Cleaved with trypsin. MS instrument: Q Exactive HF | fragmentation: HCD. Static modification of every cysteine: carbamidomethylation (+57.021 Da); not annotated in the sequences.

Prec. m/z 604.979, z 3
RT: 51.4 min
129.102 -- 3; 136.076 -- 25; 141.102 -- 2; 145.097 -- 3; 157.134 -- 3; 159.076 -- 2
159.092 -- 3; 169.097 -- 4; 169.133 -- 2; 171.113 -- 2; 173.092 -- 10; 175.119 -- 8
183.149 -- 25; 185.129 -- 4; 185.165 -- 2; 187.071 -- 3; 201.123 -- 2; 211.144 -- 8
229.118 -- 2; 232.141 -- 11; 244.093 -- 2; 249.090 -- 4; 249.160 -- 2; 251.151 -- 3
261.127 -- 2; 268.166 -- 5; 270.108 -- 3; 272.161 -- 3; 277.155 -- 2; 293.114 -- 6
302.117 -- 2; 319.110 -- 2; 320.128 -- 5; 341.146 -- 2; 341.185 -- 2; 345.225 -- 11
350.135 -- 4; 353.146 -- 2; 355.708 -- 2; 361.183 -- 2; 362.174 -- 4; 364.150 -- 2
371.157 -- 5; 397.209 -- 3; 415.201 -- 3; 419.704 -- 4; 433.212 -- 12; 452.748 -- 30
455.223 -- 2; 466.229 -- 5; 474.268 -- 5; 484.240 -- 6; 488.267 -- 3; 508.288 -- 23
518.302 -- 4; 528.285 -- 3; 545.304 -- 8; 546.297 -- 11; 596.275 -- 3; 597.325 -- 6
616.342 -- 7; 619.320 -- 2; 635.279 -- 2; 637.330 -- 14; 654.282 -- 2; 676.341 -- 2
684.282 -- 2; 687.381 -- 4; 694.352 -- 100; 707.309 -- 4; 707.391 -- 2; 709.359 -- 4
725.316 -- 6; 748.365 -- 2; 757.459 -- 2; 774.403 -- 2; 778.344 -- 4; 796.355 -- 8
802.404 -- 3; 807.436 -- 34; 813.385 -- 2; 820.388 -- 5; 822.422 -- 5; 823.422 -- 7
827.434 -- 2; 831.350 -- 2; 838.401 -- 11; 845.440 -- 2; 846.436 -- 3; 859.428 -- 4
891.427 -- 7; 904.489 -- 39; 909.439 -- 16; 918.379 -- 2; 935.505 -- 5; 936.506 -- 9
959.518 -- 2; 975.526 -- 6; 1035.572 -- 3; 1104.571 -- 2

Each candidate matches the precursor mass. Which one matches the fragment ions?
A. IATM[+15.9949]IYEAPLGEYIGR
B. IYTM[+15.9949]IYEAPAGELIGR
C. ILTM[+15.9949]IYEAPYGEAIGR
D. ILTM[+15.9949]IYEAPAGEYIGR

It's A: IATM[+15.9949]IYEAPLGEYIGR.

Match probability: 99%
What each peak is: 694.352 -> y(6); 904.489 -> y(8); 807.436 -> y(7); 452.748 -> y(8)^2; 183.149 -> internal PL-CO; 136.076 -> immonium Y; 508.288 -> y(4); 909.439 -> b(8); 637.330 -> y(5); 433.212 -> b(4); 838.401 -> b(7); 232.141 -> y(2); 345.225 -> y(3); 546.297 -> b(5); 173.092 -> internal AT; 211.144 -> internal PL; 175.119 -> y(1); 891.427 -> b(8)-H2O; 293.114 -> internal YE; 975.526 -> y(9); 320.128 -> internal ATM[+15.9949]; 268.166 -> b(3)-H2O; 820.388 -> b(7)-H2O; 709.359 -> b(6); 249.090 -> internal TM[+15.9949]; 518.302 -> a(5); 362.174 -> internal TM[+15.9949]I; 185.129 -> b(2); 350.135 -> internal GEY; 169.097 -> internal AP; 145.097 -> internal AT-CO; 415.201 -> b(4)-H2O; 157.134 -> a(2); 187.071 -> internal GE; 528.285 -> b(5)-H2O; 397.209 -> internal PLGE; 488.267 -> y(9)^2; 364.150 -> internal YEA; 141.102 -> internal AP-CO; 261.127 -> internal M[+15.9949]I; 845.440 -> b(8)-CH4SO; 249.160 -> internal IY-CO; 159.076 -> internal GE-CO; 277.155 -> internal IY; 1104.571 -> y(10); 302.117 -> internal ATM[+15.9949]-H2O; 774.403 -> b(7)-CH4SO; 676.341 -> y(6)-H2O; 171.113 -> internal LG; 619.320 -> y(5)-H2O